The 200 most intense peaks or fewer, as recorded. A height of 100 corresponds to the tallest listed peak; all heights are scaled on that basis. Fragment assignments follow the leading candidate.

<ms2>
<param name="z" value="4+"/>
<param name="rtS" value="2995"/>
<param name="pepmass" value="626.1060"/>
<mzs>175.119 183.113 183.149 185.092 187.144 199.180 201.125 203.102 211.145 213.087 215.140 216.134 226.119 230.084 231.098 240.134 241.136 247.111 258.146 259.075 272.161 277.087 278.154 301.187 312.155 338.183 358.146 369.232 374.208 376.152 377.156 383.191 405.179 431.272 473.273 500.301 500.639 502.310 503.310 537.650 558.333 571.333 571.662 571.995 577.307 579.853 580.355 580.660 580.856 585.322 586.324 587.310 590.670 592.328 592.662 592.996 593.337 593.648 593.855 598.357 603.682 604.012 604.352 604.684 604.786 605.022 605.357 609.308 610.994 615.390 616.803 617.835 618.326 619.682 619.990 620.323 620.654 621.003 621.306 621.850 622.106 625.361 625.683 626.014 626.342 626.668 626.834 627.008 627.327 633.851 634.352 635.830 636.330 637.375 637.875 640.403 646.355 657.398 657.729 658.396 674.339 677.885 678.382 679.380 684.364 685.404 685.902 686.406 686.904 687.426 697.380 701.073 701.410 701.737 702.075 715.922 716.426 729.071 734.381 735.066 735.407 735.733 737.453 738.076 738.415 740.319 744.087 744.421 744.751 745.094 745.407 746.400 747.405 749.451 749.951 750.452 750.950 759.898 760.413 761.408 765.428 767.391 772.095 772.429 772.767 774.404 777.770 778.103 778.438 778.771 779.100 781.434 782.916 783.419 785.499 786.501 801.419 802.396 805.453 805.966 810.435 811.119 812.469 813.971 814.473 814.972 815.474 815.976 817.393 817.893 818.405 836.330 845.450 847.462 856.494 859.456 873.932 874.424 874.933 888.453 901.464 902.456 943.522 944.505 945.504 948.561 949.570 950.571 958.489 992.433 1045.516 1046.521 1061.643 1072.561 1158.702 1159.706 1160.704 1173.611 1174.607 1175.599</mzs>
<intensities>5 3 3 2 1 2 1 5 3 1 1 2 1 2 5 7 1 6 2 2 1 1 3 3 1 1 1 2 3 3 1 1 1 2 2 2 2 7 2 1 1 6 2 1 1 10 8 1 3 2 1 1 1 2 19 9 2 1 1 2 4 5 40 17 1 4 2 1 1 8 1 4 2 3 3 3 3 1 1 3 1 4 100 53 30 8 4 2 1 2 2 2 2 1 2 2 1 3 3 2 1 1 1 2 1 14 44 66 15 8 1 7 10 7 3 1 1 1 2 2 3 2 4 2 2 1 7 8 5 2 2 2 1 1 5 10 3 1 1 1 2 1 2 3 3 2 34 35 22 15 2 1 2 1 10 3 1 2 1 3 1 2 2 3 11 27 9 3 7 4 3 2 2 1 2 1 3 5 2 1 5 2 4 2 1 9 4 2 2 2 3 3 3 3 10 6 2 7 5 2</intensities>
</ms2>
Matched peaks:
y3	431.272
y4	502.310
y5	615.390
y7	785.499
y8	948.561
y9	1061.643
y10	1158.702
y10 2+	579.853
y13 2+	715.922
y18 3+	657.398
y19 3+	701.073
y20 3+	744.087
y21 3+	777.770
b3	272.161
b4-H2O	383.191
p-NH3 4+	621.850
internal PLY	374.208
internal PLYV	473.273
y4 M+1	503.310
y10 2+ M+1	580.355
y10 2+ M+2	580.856
p-NH3 4+ M+1	622.106
y18 3+ M+1	657.729
y19 3+ M+1	701.410
y13 2+ M+1	716.426
y20 3+ M+1	744.421
y20 3+ M+2	744.751
y21 3+ M+1	778.103
y21 3+ M+2	778.438
y21 3+ M+3	778.771
y7 M+1	786.501
y8 M+1	949.570
y8 M+2	950.571
y10 M+1	1159.706
y10 M+2	1160.704
Best match: AVTEMNGRIVGSKPLYVALAQRK
Est. probability: 99%
Modifications: none
Precursor mass error: +0.0 ppm
Explained intensity: 24%
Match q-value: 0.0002
Source protein: Polyadenylate-binding protein (Pabpc4, Q6PHQ9)
Measured neutral mass: 2500.395 Da
Order taken from the database: A1-V2, N6-V10, G11-K13, V17-A18, Q21-K23

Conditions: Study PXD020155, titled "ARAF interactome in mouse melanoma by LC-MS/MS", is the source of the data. The material is from Mus musculus. Recorded for this sample: strain: NRAS-mutated mouse melanoma cells; material: cultured melanoma cells; medium: HAM F-12 with 10% fetal bovine serum; extract: anti-ARAF immunoprecipitation, on-bead tryptic digest. Digest: trypsin. Spectra from Q Exactive HF-X, fragmentation method HCD.